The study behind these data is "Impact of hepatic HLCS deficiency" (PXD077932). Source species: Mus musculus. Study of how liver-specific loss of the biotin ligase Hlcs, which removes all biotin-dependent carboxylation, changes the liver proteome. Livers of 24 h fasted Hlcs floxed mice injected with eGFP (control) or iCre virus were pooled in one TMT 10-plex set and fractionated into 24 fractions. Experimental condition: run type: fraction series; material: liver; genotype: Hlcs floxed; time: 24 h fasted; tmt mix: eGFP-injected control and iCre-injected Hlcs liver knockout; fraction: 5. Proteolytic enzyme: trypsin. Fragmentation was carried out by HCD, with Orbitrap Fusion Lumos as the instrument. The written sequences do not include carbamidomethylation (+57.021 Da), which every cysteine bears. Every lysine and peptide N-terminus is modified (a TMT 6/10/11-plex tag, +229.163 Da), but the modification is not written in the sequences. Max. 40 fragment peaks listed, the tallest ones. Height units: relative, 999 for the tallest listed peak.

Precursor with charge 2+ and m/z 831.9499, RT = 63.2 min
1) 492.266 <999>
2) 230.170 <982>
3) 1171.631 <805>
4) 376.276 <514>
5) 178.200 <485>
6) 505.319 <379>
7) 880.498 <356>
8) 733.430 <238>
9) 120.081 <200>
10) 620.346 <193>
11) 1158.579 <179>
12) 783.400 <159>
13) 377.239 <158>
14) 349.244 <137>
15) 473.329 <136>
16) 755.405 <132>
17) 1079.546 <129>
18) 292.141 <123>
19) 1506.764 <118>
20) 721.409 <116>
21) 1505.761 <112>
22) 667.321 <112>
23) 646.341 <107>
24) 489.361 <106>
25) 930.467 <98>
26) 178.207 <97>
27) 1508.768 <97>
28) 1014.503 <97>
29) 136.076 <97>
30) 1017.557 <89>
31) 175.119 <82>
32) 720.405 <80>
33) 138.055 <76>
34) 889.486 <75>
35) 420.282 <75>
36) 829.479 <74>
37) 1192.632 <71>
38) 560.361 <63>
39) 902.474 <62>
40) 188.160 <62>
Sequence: FDPGHFLDEK [high]
Molecular formula: C72[13C]8H117N15[15N]2O21
Calculated mass: 1661.8819 Da
Error: +2.0 ppm
Bond coverage: 8 of 9
Organism: Mus musculus
Precursor neutral mass: 1661.885 Da
Order not shown by the fragments: P3-G4
Explained peaks:
m/z 376.276: y1
m/z 505.319: y2
m/z 620.346: y3
m/z 733.430: y4
m/z 880.498: y5
m/z 1017.557: y6
m/z 1171.631: y8
m/z 377.239: b1
m/z 492.266: b2
m/z 646.341: b4
m/z 783.400: b5
m/z 930.467: b6
m/z 1158.579: b8
m/z 349.244: a1
m/z 755.405: a5
m/z 902.474: a6
m/z 292.141: internal PGH
m/z 667.321: internal PGHFLD
m/z 120.081: imm(F)
m/z 230.170: tag ion